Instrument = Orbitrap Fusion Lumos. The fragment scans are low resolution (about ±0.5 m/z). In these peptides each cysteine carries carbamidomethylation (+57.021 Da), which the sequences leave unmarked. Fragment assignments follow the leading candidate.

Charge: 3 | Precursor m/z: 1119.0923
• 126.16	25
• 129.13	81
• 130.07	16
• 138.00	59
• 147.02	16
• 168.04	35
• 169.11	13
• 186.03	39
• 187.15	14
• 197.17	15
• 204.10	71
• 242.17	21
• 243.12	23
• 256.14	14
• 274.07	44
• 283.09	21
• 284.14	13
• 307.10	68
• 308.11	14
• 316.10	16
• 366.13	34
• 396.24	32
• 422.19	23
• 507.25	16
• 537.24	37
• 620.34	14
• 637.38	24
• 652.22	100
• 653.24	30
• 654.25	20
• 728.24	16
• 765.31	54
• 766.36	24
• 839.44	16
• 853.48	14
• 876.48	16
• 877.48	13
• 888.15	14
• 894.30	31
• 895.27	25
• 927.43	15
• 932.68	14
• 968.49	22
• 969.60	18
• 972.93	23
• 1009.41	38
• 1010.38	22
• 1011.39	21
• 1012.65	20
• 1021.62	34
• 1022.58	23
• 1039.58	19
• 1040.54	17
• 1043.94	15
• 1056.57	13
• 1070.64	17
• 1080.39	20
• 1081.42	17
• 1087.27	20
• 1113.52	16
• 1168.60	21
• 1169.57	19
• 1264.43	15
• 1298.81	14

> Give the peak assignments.
* 147.02 = y1
* 307.10 = y2
* 422.19 = y3
* 537.24 = y4
* 652.22 = y5
* 765.31 = y6
* 894.30 = y7
* 1009.41 = y8
* 1080.39 = y9
* 242.17 = b2
* 637.38 = b6
* 853.48 = b8
* 968.49 = b9
* 1039.58 = b10
* 1168.60 = b11
* 129.13 = y1-18
* 1264.43 = y11-98
* 507.25 = b5-17
* 620.34 = b6-17
* 653.24 = y5 13C
* 766.36 = y6 13C
* 1010.38 = y8 13C
* 1081.42 = y9 13C
* 1169.57 = b11 13C

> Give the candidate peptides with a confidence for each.
KLPANISEDAEEGEVS[Phospho]DEDS[Phospho]ADEIDDDCK
Conf.: 99%
Other candidates: none